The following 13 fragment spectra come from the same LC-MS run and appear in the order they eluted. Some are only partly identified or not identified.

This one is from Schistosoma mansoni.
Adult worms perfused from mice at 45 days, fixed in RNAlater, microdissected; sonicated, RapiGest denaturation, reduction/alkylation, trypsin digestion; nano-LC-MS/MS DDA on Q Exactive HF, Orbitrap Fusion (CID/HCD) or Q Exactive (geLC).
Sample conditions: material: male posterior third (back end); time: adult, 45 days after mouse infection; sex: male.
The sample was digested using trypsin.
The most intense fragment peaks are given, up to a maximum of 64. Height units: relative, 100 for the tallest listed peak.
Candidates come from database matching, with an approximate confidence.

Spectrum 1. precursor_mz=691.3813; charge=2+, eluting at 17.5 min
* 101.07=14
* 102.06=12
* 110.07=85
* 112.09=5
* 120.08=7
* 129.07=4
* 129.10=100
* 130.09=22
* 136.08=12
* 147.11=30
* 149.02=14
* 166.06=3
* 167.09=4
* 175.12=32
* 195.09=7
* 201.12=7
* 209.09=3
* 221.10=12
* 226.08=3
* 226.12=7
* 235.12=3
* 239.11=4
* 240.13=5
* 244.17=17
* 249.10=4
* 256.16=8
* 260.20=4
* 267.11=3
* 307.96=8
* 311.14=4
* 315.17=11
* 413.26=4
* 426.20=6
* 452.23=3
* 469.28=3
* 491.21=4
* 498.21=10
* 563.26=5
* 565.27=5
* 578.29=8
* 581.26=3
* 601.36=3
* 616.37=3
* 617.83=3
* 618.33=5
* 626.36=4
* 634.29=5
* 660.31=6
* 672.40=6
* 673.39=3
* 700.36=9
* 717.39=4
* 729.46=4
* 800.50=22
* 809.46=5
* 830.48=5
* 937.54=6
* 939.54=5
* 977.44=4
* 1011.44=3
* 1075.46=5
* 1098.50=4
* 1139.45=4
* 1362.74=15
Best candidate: EGKEHALEAIRK isolated at M+1
P(correct): 0.98
Modified residues: none
Order taken from the database: G2-K3, E8-R11
Annotated peaks: 102.06 a1+, 110.07 Imm-H, 112.09 Imm-R-NH3, 129.10 y1-H2O+, 130.09 y1-NH3+, 147.11 y1+, 315.17 b3+, 426.20 b4-H2O+, 469.28 y8++, 563.26 b5-H2O+, 581.26 b5+, 616.37 y5+, 617.83 b11++, 618.33 b11++ isotope, 626.36 y11++, 634.29 b6-H2O+, 729.46 y6+, 800.50 y7+, 937.54 y8+

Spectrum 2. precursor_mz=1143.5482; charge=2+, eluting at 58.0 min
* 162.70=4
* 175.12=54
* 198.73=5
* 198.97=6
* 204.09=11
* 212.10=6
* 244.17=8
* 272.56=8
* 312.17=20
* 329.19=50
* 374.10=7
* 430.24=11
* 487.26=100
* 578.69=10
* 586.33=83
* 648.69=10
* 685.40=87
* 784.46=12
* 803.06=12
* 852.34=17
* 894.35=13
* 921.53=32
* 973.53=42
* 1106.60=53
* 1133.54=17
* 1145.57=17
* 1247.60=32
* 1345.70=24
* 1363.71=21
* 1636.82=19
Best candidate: TSQDM[+15.9949]AC[+57.0215]LQQGQHVVVGTPGR isolated at M+1
P(correct): 0.35
Alternatives: TSQDM[+15.9949]AC[+57.0215]LQQ[+0.9840]GQHVVVGTPGR 0.30; TSQDM[+15.9949]AC[+57.0215]LQ[+0.9840]QGQHVVVGTPGR 0.25
Either deamidation, or the instrument picked a heavier isotope.
Annotated peaks (top candidate): 175.12 y1+, 312.17 y3-NH3+, 329.19 y3+, 430.24 y4+, 487.26 y5+, 586.33 y6+, 685.40 y7+, 784.46 y8+, 921.53 y9+, 1106.60 y11+, 1345.70 y13-NH3+

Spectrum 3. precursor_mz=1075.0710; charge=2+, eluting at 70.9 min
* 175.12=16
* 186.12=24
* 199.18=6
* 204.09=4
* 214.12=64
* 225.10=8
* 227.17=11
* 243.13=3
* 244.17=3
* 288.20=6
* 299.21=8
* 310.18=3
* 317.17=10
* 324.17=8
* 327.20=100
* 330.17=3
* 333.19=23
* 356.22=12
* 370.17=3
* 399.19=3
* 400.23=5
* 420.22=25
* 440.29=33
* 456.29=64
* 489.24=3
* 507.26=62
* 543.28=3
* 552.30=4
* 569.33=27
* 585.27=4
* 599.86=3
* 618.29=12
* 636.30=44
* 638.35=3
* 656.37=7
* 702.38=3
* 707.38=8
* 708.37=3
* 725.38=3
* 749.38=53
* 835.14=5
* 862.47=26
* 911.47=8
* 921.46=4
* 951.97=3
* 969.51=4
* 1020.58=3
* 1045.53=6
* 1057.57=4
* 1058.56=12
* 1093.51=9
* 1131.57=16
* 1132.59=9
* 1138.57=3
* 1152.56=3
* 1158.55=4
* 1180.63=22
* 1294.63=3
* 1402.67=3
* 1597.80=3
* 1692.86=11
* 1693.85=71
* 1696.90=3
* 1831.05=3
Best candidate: SHVIVMAATNRPNSVDPALR isolated at M+1
P(correct): 0.55
Alternatives: SHVIVMAATNRPN[+0.9840]SVDPALR 0.10; anything else 0.35
Either deamidation, or the instrument picked a heavier isotope.
Annotated peaks (top candidate): 175.12 y1+, 225.10 b2+, 288.20 y2+, 324.17 b3+, 399.19 SVDP internal, 456.29 y4+, 1180.63 b11+, 1692.86 b16+

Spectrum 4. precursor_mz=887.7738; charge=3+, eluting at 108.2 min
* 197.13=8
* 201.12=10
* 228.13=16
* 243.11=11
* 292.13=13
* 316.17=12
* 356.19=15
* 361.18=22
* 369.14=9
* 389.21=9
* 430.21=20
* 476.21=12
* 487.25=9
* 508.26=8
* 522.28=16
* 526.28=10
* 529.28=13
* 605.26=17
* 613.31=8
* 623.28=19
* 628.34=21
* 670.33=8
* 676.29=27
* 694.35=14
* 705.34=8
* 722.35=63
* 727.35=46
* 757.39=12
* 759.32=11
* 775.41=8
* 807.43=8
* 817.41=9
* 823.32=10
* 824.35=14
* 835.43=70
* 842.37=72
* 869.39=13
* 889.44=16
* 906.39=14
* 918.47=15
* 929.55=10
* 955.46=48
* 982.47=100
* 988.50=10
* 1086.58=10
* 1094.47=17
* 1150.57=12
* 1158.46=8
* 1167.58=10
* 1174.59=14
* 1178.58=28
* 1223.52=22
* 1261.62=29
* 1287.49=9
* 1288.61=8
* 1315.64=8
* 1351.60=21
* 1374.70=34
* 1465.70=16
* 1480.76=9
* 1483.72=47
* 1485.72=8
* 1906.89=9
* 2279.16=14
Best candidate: LAGHEDVIM[+15.9949]PVPAFNVIN[+0.9840]GGSHAGNK
P(correct): 0.99
Modified residues: oxidation on M9 and deamidation on N18
Order taken from the database: L1-E5, P10-V11, P12-A13, F14-V16, A23-K26
Annotated peaks: 197.13 PV internal, 243.11 AGN internal, 316.17 PAF internal, 389.21 y4+, 430.21 PAFN internal, 508.26 b5+, 526.28 y5+, 529.28 PAFNV internal, 613.31 y6+, 623.28 b6+, 670.33 y7+, 694.35 a7+, 722.35 b7+, 727.35 y8+, 807.43 a8+, 817.41 b8-H2O+, 835.43 b8+, 842.37 y9+, 918.47 b9-CH4SO+, 955.46 y10+, 982.47 b9+, 1150.57 y12-H2O+, 1178.58 b11+, 1315.64 y13+, 1465.70 y15-H2O+, 1483.72 y15+

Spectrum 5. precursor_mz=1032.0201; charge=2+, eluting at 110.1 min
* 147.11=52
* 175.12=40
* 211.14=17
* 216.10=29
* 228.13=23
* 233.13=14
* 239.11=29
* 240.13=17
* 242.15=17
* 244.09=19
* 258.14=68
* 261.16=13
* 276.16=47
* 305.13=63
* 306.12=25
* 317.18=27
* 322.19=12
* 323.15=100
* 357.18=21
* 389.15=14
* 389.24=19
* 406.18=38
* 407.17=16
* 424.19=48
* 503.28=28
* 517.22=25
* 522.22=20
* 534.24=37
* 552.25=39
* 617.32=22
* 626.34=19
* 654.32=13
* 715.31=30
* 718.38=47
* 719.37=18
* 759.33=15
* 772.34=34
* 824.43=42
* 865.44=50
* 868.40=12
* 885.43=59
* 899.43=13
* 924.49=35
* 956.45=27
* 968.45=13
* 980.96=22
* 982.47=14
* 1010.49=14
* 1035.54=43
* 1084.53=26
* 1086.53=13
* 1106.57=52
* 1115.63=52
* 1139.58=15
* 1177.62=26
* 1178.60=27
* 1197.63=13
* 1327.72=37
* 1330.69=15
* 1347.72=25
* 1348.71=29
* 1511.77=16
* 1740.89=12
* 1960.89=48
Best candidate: ANHTQYGLAAGIFTNNLEK isolated at M+1
P(correct): 0.99
Modified residues: none
Order taken from the database: A1-H3
Annotated peaks: 147.11 y1+, 216.10 TN internal, 228.13 NL internal, 239.11 HT internal, 242.15 GLA internal, 258.14 y2-H2O+, 276.16 y2+, 305.13 b3-H2O+, 306.12 b3-NH3+, 323.15 b3+, 357.18 NLE internal, 389.24 y3+, 406.18 b4-H2O+, 407.17 b4-NH3+, 424.19 b4+, 503.28 y4+, 534.24 b5-H2O+, 552.25 b5+, 617.32 y5+, 715.31 b6+, 718.38 y6+, 772.34 b7+, 865.44 y7+, 868.40 b8-NH3+, 885.43 b8+, 956.45 b9+, 1010.49 b10-NH3+, 1035.54 y9+, 1084.53 b11+, 1106.57 y10+, 1177.62 y11+, 1330.69 y13-NH3+, 1347.72 y13+

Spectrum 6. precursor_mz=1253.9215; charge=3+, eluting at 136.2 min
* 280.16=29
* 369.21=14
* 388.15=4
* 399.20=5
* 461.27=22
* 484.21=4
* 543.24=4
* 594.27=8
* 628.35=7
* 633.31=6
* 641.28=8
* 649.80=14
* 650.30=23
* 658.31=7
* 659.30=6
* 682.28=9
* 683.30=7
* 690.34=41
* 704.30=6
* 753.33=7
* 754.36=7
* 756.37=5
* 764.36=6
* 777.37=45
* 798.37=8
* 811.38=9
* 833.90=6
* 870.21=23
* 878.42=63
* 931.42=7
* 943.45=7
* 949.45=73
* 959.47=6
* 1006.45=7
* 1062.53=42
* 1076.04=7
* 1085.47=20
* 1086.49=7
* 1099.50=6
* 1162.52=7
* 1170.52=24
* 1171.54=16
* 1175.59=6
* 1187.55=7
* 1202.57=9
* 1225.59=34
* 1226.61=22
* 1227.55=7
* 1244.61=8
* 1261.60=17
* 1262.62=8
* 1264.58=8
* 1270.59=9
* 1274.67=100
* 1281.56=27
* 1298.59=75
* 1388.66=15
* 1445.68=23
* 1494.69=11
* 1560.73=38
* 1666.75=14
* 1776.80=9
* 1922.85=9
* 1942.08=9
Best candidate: NVANFAHGSGTNQPVTAVAFSEN[+0.9840]GYYLATSGGDSQVK
P(correct): 0.85
Alternatives: anything else 0.15
Modified residues: deamidation on N23
Order taken from the database: N1-N4, F5-H7, S9-N12, P14-V15, V18-F20, S21-E22, G32-D33, S34-K37
Annotated peaks: 369.21 PVTA internal, 399.20 b4+, 461.27 y4+, 633.31 y6+, 641.28 b13-NH3++, 649.80 b13++, 690.34 y7+, 754.36 b7+, 777.37 y8+, 798.37 b16++, 811.38 b8+, 833.90 b17++, 878.42 y9+, 949.45 y10+, 1062.53 y11+, 1170.52 b12+, 1225.59 y12+, 1270.59 a13+, 1281.56 b13-NH3+, 1298.59 b13+, 1388.66 y13+, 1445.68 y14+, 1494.69 b15+, 1560.73 y15+, 1776.80 y17+

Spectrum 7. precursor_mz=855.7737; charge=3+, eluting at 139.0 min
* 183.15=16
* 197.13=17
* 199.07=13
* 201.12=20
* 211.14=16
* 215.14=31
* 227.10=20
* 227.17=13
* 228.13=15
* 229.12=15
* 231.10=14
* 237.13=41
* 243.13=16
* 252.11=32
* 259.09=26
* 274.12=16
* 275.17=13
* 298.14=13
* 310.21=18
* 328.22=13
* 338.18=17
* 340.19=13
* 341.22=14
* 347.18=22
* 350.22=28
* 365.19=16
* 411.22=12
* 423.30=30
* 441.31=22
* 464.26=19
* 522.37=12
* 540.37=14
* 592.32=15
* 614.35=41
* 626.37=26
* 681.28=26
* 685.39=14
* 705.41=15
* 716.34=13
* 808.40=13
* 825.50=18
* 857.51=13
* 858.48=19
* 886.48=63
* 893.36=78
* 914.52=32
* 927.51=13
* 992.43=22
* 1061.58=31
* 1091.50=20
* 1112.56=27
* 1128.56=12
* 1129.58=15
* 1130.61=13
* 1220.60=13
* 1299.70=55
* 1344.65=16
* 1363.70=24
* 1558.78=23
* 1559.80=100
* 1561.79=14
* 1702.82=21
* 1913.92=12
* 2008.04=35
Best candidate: no confident match

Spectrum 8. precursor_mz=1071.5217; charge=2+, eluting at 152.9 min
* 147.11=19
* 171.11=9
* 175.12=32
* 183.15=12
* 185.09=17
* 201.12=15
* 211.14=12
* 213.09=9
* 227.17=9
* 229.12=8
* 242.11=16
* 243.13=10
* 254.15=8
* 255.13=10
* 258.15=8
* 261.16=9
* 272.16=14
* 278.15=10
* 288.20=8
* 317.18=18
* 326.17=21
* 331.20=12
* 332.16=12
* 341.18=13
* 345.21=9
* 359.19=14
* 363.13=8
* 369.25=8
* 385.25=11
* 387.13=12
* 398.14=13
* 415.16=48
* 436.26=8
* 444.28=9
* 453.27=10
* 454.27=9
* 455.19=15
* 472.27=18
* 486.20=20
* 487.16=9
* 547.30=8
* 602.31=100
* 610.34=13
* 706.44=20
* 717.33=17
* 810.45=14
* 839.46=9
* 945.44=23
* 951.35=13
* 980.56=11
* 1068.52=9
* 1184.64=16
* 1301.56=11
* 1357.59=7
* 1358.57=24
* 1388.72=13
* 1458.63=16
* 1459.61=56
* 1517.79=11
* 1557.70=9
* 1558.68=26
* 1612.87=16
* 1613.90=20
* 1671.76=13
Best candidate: STGLLLVTGPYC[+57.0215]YN[+0.9840]GC[+57.0215]PLR
P(correct): 0.99
Modified residues: carbamidomethylation on C12, deamidation on N14 and carbamidomethylation on C16
Order taken from the database: S1-L4, G9-Y13, G15-C16
Annotated peaks: 175.12 y1+, 254.15 TGL-H2O internal, 258.15 VTG internal, 272.16 TGL internal, 288.20 y2+, 331.20 a4+, 341.18 b4-H2O+, 359.19 b4+, 385.25 y3+, 444.28 a5+, 454.27 b5-H2O+, 472.27 b5+, 487.16 YC[+57.0215]Y internal, 602.31 y5+, 717.33 y6+, 1357.59 y11+, 1458.63 y12+, 1557.70 y13+

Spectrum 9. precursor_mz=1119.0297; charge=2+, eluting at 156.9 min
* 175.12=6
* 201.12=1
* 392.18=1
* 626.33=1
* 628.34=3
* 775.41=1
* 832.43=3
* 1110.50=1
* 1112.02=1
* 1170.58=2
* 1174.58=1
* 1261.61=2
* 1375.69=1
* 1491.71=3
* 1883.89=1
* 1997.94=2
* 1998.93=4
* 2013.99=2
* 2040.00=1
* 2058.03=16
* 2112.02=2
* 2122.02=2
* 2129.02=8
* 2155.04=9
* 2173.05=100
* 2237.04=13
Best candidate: unknown

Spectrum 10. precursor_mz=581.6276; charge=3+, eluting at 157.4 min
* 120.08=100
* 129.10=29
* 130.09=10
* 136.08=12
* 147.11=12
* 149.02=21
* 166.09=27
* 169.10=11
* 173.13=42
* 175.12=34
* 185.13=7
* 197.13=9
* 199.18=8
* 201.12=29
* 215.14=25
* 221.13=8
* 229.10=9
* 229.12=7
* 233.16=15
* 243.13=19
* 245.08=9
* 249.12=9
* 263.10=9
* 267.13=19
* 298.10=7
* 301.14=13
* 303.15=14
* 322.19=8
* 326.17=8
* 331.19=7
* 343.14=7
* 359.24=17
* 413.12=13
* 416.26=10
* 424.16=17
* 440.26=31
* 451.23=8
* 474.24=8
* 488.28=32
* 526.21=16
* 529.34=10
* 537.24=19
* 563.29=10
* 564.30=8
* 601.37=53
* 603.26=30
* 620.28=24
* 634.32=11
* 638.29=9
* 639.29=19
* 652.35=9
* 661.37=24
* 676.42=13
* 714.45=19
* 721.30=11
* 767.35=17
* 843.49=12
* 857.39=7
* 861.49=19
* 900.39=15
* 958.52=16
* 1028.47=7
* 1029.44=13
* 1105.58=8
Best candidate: HN[+0.9840]GNLTFDEIIEIAR
P(correct): 0.85
Alternatives: HNGN[+0.9840]LTFDEIIEIAR 0.10
The site of the modification is ambiguous.
Modified residues: deamidation on N2
Order taken from the database: H1-N4, I13-A14
Annotated peaks (top candidate): 175.12 y1+, 359.24 y3+, 424.16 b4+, 488.28 y4+, 537.24 b5+, 601.37 y5+, 620.28 b6-H2O+, 638.29 b6+, 714.45 y6+, 767.35 b7-H2O+, 843.49 y7+, 900.39 b8+, 958.52 y8+, 1105.58 y9+

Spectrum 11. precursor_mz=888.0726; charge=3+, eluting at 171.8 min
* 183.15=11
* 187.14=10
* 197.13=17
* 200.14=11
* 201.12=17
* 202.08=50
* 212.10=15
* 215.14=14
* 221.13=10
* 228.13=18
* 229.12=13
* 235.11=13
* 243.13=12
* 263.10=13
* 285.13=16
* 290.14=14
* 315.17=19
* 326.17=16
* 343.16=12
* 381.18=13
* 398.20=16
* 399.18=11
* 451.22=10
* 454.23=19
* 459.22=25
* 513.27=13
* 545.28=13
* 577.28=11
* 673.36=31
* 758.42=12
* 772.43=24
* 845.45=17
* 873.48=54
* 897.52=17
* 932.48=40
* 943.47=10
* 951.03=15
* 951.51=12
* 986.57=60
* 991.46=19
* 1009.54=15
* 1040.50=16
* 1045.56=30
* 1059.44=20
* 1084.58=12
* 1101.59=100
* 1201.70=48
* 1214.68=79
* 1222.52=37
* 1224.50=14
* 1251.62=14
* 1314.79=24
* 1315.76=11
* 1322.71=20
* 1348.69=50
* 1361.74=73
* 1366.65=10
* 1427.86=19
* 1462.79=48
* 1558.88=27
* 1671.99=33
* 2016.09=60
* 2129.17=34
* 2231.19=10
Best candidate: HFGSYVTHETHN[+0.9840]FIYFYLDDR
P(correct): 0.45
Alternatives: anything else 0.55
Annotated peaks: 285.13 b2+, 290.14 y2+, 991.46 y7+, 1251.62 y9+, 1366.65 y10+

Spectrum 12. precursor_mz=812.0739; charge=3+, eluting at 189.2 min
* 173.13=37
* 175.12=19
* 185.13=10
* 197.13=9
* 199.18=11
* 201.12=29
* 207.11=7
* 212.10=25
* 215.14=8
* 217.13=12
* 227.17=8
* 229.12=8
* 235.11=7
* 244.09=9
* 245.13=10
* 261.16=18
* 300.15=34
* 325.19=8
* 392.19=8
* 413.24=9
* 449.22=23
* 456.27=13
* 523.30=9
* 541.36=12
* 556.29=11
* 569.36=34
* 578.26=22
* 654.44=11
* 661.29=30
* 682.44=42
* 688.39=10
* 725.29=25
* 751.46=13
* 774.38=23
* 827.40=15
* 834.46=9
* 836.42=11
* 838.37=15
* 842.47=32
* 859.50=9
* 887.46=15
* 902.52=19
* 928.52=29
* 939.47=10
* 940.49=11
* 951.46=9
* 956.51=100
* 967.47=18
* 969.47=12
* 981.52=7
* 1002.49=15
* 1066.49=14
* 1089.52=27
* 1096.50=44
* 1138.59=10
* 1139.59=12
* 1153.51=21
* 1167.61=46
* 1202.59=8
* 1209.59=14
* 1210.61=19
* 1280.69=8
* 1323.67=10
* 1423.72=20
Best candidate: RWLLLC[+57.0215]NPNLSDLIM[+15.9949]EGMGGK isolated at M+1
P(correct): 0.99
Modified residues: carbamidomethylation on C6 and oxidation on M15
Order taken from the database: R1-L3, P8-N9, G19-K21
Annotated peaks: 261.16 y3+, 325.19 PNL internal, 392.19 y4+, 449.22 y5+, 456.27 b3+, 541.36 a4+, 569.36 b4+, 578.26 y6+, 654.44 a5+, 661.29 y7-CH4SO+, 682.44 b5+, 725.29 y7+, 774.38 y8-CH4SO+, 838.37 y8+, 842.47 b6+, 887.46 y9-CH4SO+, 928.52 a7+, 939.47 b7-NH3+, 951.46 y9+, 956.51 b7+, 1002.49 y10-CH4SO+, 1066.49 y10+, 1089.52 y11-CH4SO+, 1153.51 y11+, 1167.61 b9+, 1280.69 b10+

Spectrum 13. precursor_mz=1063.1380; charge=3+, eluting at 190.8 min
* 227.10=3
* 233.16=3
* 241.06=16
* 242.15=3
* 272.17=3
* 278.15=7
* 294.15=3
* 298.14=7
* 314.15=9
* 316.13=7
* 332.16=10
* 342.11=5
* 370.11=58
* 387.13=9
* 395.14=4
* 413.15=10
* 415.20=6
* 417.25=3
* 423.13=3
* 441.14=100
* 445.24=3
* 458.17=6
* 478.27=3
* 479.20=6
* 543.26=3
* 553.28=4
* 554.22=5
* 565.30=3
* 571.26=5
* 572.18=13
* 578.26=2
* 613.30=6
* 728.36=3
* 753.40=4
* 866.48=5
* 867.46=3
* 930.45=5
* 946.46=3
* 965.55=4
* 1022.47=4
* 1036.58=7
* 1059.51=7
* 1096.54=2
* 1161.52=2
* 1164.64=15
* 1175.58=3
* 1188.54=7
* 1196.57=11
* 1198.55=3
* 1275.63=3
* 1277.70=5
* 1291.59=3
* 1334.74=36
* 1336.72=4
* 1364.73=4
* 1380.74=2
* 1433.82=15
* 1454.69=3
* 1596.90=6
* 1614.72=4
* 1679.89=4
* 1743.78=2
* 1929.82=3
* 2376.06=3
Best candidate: C[+39.9949]PEAMLQPSFLGMEC[+57.0215]SGIHETTYSSIMK
P(correct): 0.40
Alternatives: anything else 0.60
Annotated peaks: 227.10 PE internal, 241.06 b2+, 242.15 LQ internal, 278.15 y2+, 298.14 PEA internal, 314.15 PSF-H2O internal, 332.16 PSF internal, 342.11 a3+, 370.11 b3+, 413.15 a4+, 423.13 b4-H2O+, 441.14 b4+, 445.24 PSFL internal, 478.27 y4+, 565.30 y5+, 572.18 b5+, 728.36 y6+, 930.45 y8+, 1022.47 y18++, 1059.51 y9+, 1196.57 y10+